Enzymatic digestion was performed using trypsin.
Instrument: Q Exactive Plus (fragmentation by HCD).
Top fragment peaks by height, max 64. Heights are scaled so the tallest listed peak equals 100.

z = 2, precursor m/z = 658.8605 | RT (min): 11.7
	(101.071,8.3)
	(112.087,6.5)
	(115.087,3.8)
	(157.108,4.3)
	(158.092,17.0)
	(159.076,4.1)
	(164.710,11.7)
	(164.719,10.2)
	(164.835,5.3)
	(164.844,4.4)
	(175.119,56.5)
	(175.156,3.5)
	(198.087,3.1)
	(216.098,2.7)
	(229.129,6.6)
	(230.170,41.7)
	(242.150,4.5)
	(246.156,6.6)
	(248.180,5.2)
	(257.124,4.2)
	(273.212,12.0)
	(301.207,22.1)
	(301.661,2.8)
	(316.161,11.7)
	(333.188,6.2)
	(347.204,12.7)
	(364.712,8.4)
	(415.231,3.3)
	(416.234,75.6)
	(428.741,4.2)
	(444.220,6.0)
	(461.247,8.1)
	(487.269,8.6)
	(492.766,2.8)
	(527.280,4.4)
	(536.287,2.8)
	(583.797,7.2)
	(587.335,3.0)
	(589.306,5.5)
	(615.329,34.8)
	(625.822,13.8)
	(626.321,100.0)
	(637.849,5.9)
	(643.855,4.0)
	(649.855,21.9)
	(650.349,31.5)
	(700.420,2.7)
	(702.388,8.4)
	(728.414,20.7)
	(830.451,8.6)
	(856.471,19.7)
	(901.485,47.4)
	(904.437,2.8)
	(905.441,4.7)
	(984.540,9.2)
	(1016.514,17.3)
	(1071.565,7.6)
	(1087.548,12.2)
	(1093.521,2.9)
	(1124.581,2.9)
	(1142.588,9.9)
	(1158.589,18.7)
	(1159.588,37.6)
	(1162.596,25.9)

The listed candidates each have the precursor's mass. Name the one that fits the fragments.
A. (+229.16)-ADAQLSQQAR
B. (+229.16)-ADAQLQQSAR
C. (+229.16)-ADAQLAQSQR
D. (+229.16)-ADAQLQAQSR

B ((+229.16)-ADAQLQQSAR).

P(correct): 0.99
Peak annotations: 101.071 [immonium Q], 112.087 [immonium R-NH3], 157.108 [y1-H2O], 158.092 [y1-NH3], 159.076 [SA internal], 175.119 [y1], 198.087 [QS-H2O internal], 216.098 [QS internal], 229.129 [y2-NH3], 230.170 [tag ion], 242.150 [QL internal], 246.156 [y2], 257.124 [QQ internal], 273.212 [a1], 301.207 [b1], 316.161 [y3-NH3], 333.188 [y3], 416.234 [b2], 444.220 [y4-NH3], 461.247 [y4], 487.269 [b3], 587.335 [a4], 589.306 [y5], 615.329 [b4], 649.855 [precursor-H2O++], 650.349 [precursor-NH3++], 700.420 [a5], 702.388 [y6], 728.414 [b5], 830.451 [y7], 856.471 [b6], 901.485 [y8], 984.540 [b7], 1016.514 [y9], 1071.565 [b8], 1124.581 [b9-H2O], 1142.588 [b9]